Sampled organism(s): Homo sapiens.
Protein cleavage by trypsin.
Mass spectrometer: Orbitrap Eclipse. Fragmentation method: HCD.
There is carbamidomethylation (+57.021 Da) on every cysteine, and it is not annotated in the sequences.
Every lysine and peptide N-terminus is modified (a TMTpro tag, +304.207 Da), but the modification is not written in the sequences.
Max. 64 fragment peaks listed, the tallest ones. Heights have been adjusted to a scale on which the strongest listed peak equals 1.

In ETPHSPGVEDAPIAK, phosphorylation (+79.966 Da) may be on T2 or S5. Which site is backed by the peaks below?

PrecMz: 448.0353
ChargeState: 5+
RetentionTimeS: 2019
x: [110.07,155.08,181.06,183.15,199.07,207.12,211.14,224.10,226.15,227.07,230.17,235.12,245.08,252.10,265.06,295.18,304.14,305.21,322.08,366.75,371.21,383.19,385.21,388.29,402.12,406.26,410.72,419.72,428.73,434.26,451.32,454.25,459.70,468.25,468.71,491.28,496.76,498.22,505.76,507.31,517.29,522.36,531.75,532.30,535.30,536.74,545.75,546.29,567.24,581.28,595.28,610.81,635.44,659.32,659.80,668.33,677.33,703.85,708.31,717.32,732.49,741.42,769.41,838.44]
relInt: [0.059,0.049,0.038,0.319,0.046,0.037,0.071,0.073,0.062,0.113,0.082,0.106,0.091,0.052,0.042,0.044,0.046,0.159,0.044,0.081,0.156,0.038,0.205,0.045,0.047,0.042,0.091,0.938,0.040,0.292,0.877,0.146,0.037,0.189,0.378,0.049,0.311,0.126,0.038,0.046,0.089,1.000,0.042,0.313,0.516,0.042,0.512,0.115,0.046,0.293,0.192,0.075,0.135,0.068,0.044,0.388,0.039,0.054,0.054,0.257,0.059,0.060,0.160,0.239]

b4 2+ at 385.21, b2 at 535.30 and b4 at 769.41 can be matched with the modification on S5, but not with it on T2. ETPHS[Phospho]PGVEDAPIAK, with S5 as the site.

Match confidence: near certain, 99%
Assignments: 110.07 [immonium H]; 155.08 [int(PG)]; 183.15 [int(PI-CO)]; 207.12 [int(PH-CO)]; 211.14 [int(PI)]; 227.07 [int(ED-H2O)]; 235.12 [int(PH)]; 245.08 [int(ED)]; 265.06 [int(S[Phospho]P)]; 305.21 [whole tag]; 322.08 [int(S[Phospho]PG)]; 366.75 [y4 2+]; 383.19 [int(PGVE)]; 385.21 [b4 2+]; 402.12 [int(PHS[Phospho])]; 406.26 [a1]; 419.72 [b5-H3PO4 2+]; 434.26 [b1]; 451.32 [y1]; 459.70 [b5-H2O 2+]; 468.25 [b6-H3PO4 2+]; 468.71 [b5 2+]; 496.76 [b7-H3PO4 2+]; 498.22 [int(PGVED)]; 507.31 [a2]; 517.29 [b2-H2O]; 522.36 [y2]; 535.30 [b2]; 536.74 [b7-H2O 2+]; 545.75 [b7 2+]; 546.29 [b8-H3PO4 2+]; 595.28 [b8 2+]; 610.81 [b9-H3PO4 2+]; 635.44 [y3]; 659.80 [b9 2+]; 668.33 [b10-H3PO4 2+]; 703.85 [b11-H3PO4 2+]; 708.31 [b10-H2O 2+]; 717.32 [b10 2+]; 732.49 [y4]; 741.42 [a4]; 769.41 [b4]; 838.44 [b5-H3PO4]